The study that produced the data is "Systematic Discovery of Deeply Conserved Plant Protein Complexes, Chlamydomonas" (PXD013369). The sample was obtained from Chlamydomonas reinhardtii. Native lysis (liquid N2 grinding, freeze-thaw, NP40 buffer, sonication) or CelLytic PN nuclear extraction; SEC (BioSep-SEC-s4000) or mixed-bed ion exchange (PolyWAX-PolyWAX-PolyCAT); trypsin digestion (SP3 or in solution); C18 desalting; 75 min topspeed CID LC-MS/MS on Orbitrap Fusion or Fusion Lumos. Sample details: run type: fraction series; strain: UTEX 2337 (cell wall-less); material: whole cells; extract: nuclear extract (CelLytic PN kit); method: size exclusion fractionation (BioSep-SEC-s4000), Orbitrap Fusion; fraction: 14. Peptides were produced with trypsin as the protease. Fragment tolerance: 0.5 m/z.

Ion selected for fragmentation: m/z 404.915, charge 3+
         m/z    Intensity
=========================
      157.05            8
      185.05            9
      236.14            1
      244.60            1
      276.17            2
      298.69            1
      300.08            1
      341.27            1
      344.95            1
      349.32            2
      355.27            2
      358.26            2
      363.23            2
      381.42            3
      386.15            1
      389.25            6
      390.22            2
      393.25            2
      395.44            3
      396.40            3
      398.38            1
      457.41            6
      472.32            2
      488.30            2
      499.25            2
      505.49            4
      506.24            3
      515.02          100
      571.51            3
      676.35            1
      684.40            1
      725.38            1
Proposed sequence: ALDTKPVVITR
How sure: 99%
Mods: none
Molecular formula: C54H97N15O16
Monoisotopic mass: 1211.7238 Da
Share of listed intensity explained: 72%
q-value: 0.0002
Organism: Chlamydomonas reinhardtii
Precursor neutral mass: 1211.723 Da
Residues whose order the peaks leave open: T4-K5, P6-V7, T10-R11
Fragment annotation: 515.02 y9++; 185.05 b2+; 389.25 y3+; 457.41 y8++; 571.51 y10++; 276.17 y2+; 390.22 y3+ isotope; 725.38 b7+; 684.40 y6+